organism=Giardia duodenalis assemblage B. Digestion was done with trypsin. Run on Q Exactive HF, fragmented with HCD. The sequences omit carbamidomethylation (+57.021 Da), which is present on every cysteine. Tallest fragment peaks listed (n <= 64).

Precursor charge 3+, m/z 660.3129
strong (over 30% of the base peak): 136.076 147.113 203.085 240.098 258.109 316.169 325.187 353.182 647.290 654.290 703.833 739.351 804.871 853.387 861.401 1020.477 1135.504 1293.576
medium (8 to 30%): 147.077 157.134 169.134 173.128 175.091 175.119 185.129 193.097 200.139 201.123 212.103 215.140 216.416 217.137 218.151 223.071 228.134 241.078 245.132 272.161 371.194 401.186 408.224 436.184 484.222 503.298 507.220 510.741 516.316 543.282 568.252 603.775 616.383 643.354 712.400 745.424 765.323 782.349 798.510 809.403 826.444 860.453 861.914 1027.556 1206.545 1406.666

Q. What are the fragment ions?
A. 147.113 y1 +K; 218.151 y2 +A; 503.298 y4 +RE; 616.383 y5 +L; 745.424 y6 +E; 860.453 y7 +D; 1020.477 y8 +C; 510.741 y8++; 1135.504 y9 +D; 568.252 y9++; 1206.545 y10 +A; 603.775 y10++; 1293.576 y11 +S; 647.290 y11++; 1406.666 y12 +L; 703.833 y12++; 739.351 y13++ +A; 804.871 y14++ +M; 258.109 b2 +EQ; 371.194 b3 +I; 200.139 y2-H2O; 201.123 y2-NH3; 240.098 b2-H2O; 241.078 b2-NH3; 353.182 b3-H2O; 484.222 b4-H2O; 157.134 internal AL-CO; 175.091 internal MA-CO; 185.129 internal AL; 203.085 internal MA; 217.137 internal IM-CO; 245.132 internal IM; 272.161 internal ALS; 316.169 internal IMA

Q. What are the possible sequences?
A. EQIMALSADCDELREAK
Assignment confidence: 99%
Probable co-eluting peptide: GKNVLLSGSGNVAQFACEK/3 at m/z 660.34, with 436.184 y3; 507.220 y4; 654.290 y5; 782.349 y6; 853.387 y7; 1027.556 b11